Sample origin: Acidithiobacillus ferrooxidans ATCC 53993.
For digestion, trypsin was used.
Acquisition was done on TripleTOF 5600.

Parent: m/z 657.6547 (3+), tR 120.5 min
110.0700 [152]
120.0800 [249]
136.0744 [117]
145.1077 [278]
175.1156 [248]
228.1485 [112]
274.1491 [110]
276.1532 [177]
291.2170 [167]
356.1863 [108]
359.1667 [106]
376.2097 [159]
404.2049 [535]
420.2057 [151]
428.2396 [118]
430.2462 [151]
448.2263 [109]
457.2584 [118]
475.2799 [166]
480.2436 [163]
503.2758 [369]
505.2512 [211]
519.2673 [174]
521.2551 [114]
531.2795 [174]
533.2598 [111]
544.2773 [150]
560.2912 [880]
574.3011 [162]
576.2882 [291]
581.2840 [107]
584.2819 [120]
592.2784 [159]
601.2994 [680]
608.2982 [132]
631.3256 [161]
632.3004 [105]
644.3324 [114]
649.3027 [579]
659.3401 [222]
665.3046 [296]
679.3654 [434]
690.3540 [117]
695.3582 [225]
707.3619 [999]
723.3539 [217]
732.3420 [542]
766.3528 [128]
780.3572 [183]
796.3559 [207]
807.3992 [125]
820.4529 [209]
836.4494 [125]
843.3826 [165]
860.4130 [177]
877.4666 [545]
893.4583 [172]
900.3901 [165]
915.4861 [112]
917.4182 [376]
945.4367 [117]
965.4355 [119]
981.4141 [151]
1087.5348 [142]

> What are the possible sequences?
[iTRAQ4plex]-MQVGFIGLGQM[Oxidation]GSGMAAR 99%

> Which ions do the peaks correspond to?
* 175.1156 = y1
* 448.2263 = y4
* 505.2512 = y5
* 592.2784 = y6
* 649.3027 = y7
* 796.3559 = y8
* 981.4141 = y10
* 276.1532 = b1
* 404.2049 = b2
* 503.2758 = b3
* 560.2912 = b4
* 707.3619 = b5
* 820.4529 = b6
* 877.4666 = b7
* 732.3420 = y8-CH4SO
* 917.4182 = y10-CH4SO
* 376.2097 = a2
* 475.2799 = a3
* 679.3654 = a5
* 120.0800 = imm. F
* 145.1077 = cleaved tag

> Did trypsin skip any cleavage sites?
None were missed.

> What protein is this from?
NAD(P)-dependent oxidoreductase (DN052_07925, A0A2W1KPB3), residues 1 to 18.